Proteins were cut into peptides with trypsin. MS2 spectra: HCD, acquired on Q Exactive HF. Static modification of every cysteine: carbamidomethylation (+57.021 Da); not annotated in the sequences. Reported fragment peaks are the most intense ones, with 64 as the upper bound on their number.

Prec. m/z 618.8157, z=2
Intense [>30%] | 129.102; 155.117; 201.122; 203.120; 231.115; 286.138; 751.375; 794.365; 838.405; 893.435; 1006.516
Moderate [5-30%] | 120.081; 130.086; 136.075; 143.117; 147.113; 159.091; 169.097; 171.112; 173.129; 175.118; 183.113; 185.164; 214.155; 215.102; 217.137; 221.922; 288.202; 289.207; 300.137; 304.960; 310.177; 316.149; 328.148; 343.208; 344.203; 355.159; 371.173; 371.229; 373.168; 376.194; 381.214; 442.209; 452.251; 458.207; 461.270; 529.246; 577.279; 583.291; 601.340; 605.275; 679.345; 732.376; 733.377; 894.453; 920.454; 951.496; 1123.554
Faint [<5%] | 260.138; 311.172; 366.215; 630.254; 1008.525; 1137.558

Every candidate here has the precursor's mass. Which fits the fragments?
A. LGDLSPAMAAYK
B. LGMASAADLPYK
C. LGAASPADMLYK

It is A, LGDLSPAMAAYK. Matched b and y ions: 12 for A, 4 for B and 4 for C.

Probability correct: 0.99
Peak labels: y1-H2O at 129.10 | y1-NH3 at 130.09 | imm. Y at 136.08 | a2 at 143.12 | y1 at 147.11 | b2 at 171.11 | b3 at 286.14 | internal-PAM at 300.14 | y2 at 310.18 | internal-DLS at 316.15 | internal-PAMA at 371.17 | y7 2+ at 376.19 | y3 at 381.21 | internal-PAMAA at 442.21 | y4 at 452.25 | y5 at 583.29 | internal-PAMAAY at 605.28 | y7 at 751.38 | y8 at 838.41 | y9 at 951.50 | y11 at 1123.55